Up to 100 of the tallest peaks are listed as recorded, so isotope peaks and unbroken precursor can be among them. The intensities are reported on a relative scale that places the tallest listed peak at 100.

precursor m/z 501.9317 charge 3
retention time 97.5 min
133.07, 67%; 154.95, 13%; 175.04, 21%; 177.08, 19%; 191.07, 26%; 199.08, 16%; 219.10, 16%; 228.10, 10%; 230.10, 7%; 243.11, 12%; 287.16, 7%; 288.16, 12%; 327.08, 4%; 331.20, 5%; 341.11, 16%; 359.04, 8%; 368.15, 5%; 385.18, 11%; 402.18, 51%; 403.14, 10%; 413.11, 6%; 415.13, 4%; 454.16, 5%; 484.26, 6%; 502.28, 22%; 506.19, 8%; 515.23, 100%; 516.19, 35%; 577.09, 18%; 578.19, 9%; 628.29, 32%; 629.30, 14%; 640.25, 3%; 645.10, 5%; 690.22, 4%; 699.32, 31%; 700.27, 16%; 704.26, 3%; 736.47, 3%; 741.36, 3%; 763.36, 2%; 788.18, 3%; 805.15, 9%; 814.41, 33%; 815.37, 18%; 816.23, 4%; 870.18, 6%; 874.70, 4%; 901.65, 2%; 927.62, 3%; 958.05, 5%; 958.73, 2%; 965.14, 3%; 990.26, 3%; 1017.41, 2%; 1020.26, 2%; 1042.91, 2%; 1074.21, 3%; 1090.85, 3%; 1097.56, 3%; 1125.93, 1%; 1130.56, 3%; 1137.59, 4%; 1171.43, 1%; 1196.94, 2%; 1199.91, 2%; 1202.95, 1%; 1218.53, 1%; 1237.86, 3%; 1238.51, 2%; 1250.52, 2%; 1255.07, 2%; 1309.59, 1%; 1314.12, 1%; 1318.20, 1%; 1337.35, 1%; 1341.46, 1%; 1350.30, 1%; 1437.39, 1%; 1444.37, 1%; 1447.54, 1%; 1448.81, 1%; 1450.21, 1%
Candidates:
1. AFENDIDALLNLR [0.99]
Molecular formula: C66H106N18O22 | Mass error: +0.2 ppm | Explained intensity: 57% | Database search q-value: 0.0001 | Measured neutral mass: 1502.773 Da | Order not fixed by the main ion series: A1-F2, E3-D5
Peak labels: 175.04 -> y1+ | 288.16 -> y2+ | 402.18 -> y3+ | 515.23 -> y4+ | 628.29 -> y5+ | 699.32 -> y6+ | 814.41 -> y7+ | 927.62 -> y8+ | 219.10 -> b2+ | 577.09 -> b5+ | 690.22 -> b6+ | 805.15 -> b7+ | 385.18 -> y3-NH3+ | 788.18 -> b7-NH3+ | 191.07 -> a2+ | 516.19 -> y4+ 13C | 578.19 -> b5+ 13C | 629.30 -> y5+ 13C | 700.27 -> y6+ 13C | 815.37 -> y7+ 13C

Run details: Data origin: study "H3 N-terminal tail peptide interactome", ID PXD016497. Sample origin: Xenopus laevis. The sample: material: egg extract; extract: biotinylated H3.3 N-terminal tail peptide pull-down, streptavidin beads. The sample was digested using trypsin. Instrument: Orbitrap Fusion; fragmentation: HCD. Fragment masses are of low resolution, good to about 0.5 m/z.